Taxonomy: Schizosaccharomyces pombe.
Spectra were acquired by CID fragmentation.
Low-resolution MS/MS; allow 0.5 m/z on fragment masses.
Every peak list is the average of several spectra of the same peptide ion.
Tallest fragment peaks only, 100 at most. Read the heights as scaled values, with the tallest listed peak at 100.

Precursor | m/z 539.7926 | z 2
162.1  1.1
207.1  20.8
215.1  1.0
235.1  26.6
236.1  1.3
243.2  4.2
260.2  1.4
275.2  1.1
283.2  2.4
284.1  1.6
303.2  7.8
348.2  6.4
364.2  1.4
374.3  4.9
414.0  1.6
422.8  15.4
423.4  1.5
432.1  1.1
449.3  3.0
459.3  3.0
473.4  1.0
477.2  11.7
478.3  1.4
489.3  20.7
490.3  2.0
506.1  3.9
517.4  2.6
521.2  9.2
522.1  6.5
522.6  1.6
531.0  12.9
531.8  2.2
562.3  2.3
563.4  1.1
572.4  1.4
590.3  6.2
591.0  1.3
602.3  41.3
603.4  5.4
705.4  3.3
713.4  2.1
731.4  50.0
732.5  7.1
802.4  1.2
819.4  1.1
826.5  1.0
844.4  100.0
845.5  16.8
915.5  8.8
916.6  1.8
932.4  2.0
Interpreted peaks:
mz,ion
260.2,y2
374.3,y3
489.3,y4
602.3,y5
731.4,y6
844.4,y7
422.8,y7++
915.5,y8
235.1,b2
348.2,b3
477.2,b4
590.3,b5
705.4,b6
819.4,b7
932.4,b8
243.2,y2-NH3
713.4,y6-H2O
459.3,b4-H2O
207.1,a2
562.3,a5
531.0,precursor-H2O++
478.3,b4 iso1
490.3,y4 iso1
603.4,y5 iso1
732.5,y6 iso1
845.5,y7 iso1
916.6,y8 iso1
Best hit: YALELDNLK, 99%
Chemical formula: C49H79N11O16
Calculated monoisotopic mass: 1077.5706 Da
Share of listed intensity explained: 87%
Backbone bonds with an ion: 8 of 8
Order not shown by the fragments: none